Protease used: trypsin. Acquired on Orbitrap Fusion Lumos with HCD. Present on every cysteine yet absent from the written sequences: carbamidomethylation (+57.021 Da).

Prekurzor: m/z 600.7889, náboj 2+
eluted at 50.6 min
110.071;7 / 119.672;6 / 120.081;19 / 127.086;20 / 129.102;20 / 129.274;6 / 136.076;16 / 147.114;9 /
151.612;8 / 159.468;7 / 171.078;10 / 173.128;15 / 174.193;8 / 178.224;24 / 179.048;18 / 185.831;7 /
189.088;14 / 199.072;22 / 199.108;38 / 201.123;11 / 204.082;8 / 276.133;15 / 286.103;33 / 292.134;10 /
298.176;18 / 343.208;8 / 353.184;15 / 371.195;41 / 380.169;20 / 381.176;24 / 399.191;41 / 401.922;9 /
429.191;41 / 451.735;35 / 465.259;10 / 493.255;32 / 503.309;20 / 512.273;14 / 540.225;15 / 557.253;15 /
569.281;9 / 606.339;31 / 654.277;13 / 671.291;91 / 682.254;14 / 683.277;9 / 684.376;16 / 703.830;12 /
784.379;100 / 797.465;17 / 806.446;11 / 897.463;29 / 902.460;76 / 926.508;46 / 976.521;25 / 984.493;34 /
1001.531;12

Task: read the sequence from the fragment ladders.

At charge 2+, a precursor m/z of 600.7889 gives a neutral mass of 1199.563 Da.

Reading from the C-terminal end, the y series starts at water plus a proton (19.018):
y1 179.048: +160.030 = C(+57.02)
y2 292.134: +113.086 = L/I
y3 429.191: +137.057 = H
y4 557.253: +128.062 = Q
y5 671.291: +114.038 = N
y6 784.379: +113.088 = L/I
y7 897.463: +113.084 = L/I
y8 984.493: +87.030 = S
Delta (MH+ - last y): 216.08 = a gap that could be D + T, or E + S

Partial sequence: [216.08 Da]SLLNQHLC. Leu and Ile weigh the same, so both are written L.

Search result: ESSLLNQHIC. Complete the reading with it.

216.08 = ES (calculated 216.075)
Its calculated mass is 1199.560 Da, and the precursor gives 1199.563.

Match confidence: confident, 99%
Peak identities: 784.379 y(6), 671.291 y(5), 399.191 b(4)-H2O, 429.191 y(3), 984.493 y(8), 286.103 b(3)-H2O, 493.255 int LNQH, 897.463 y(7), 199.072 b(2)-H2O, 380.169 int NQH, 179.048 y(1), 557.253 y(4), 540.225 y(4)-NH3, 512.273 b(5)-H2O, 189.088 a(2), 654.277 y(5)-NH3, 292.134 y(2), 110.071 H immonium